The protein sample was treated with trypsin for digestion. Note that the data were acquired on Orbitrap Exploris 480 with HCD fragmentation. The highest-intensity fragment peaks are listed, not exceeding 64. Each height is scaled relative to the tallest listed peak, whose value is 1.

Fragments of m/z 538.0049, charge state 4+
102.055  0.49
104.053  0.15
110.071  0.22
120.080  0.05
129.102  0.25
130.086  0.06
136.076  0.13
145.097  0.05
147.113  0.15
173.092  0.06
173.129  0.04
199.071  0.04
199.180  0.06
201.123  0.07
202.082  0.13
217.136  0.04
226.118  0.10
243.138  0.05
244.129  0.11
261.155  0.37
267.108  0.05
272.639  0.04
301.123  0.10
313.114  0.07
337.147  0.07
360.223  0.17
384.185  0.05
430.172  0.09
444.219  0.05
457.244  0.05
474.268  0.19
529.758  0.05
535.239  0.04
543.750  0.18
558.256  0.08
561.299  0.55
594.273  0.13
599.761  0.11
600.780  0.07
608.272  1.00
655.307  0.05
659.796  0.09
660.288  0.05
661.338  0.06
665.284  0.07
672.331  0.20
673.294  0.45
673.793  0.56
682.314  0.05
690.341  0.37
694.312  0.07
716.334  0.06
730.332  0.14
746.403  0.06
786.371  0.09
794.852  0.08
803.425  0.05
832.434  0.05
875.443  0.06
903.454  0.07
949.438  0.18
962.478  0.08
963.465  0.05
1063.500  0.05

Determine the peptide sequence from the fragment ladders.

Precursor record: m/z 538.0049 | charge 4+ | neutral mass 2147.990 Da.

The y ladder begins at 19.018 (water plus a proton) and is read from the C-terminus:
y1 147.113: +128.095 = K
y2 261.155: +114.042 = N
y3 360.223: +99.068 = V
y4 474.268: +114.045 = N
y5 561.299: +87.031 = S
y6 690.341: +129.042 = E
y7 803.425: +113.084 = L/I
y9 1063.500: +260.075 = a gap (could be E + M, in either order)
Last y -> MH+ (whole peptide): 1085.50 = an unresolved gap

b series from the N-terminal end, starting value H+ (1.007):
b? 444.219: +443.212 = an unresolved gap
b? 558.256: +114.037 = N
b? 673.294: +115.038 = D
b? 786.371: +113.077 = L/I
b? 949.438: +163.067 = Y

Across the two ladders, b 949.438 to the complement of y 1063.500: 137.07 = H

Together the steps give <gap 443.212>NDLYH<gap 260.075>LESNVNK, with each open stretch written as its mass. Leu and Ile weigh the same, so both are written L.

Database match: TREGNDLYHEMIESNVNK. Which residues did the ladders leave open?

443.212: TREG, 443.213 by calculation
260.075: EM, 260.083 by calculation
The peptide's calculated mass is 2147.991 Da.

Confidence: 99%
Assigned peaks: 147.113 [y(1)+], 261.155 [y(2)+], 360.223 [y(3)+], 474.268 [y(4)+], 561.299 [y(5)+], 690.341 [y(6)+], 803.425 [y(7)+], 1063.500 [y(9)+], 600.780 [y(10)++], 682.314 [y(11)++], 444.219 [b(4)+], 558.256 [b(5)+], 673.294 [b(6)+], 337.147 [b(6)++], 786.371 [b(7)+], 949.438 [b(8)+], 543.750 [b(9)++], 608.272 [b(10)++], 673.793 [b(11)++], 730.332 [b(12)++], 794.852 [b(13)++], 129.102 [y(1)-H2O+], 130.086 [y(1)-NH3+], 244.129 [y(2)-NH3+], 457.244 [y(4)-NH3+], 272.639 [y(5)-NH3++], 672.331 [y(6)-H2O+], 535.239 [b(9)-NH3++], 599.761 [b(10)-NH3++], 665.284 [b(11)-NH3++], 202.082 [int. SN], 267.108 [int. HE], 430.172 [int. YHE], 102.055 [immonium E], 104.053 [immonium M], 110.071 [immonium H], 136.076 [immonium Y]